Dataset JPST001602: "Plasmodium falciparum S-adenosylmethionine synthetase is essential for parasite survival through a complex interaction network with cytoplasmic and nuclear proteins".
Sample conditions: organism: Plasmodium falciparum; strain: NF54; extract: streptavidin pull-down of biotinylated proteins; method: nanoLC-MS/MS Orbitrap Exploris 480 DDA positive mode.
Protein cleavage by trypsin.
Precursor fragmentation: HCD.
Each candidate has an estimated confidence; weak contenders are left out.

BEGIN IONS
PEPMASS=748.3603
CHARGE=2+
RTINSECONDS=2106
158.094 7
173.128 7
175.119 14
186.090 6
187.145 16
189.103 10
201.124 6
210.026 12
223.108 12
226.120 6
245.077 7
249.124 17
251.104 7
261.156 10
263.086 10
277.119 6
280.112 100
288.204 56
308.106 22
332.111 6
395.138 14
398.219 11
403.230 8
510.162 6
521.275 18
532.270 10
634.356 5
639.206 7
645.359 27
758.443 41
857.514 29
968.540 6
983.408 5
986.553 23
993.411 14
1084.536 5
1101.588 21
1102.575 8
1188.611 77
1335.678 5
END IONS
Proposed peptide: C[Carbamidomethyl]FSDEVIIEDLR
Certainty: 0.99
Other possibilities: none found
PTMs: carbamidomethylation on C1
Chemical formula: C64H102N16O23S
Calculated mass: 1494.7024 Da
Backbone bonds with an ion: 11 of 11
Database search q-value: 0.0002
Observed mass: 1494.706 Da
Residues whose order the peaks leave open: none
Fragment annotation:
175.119	y1 +R
288.204	y2 +L
403.230	y3 +D
532.270	y4 +E
645.359	y5 +I
758.443	y6 +I
857.514	y7 +V
986.553	y8 +E
1101.588	y9 +D
1188.611	y10 +S
1335.678	y11 +F
308.106	b2 +C[Carbamidomethyl]F
395.138	b3 +S
510.162	b4 +D
639.206	b5 +E
158.094	y1-NH3
968.540	y8-H2O
1084.536	y9-NH3
280.112	a2
245.077	int(DE)
332.111	int(SDE)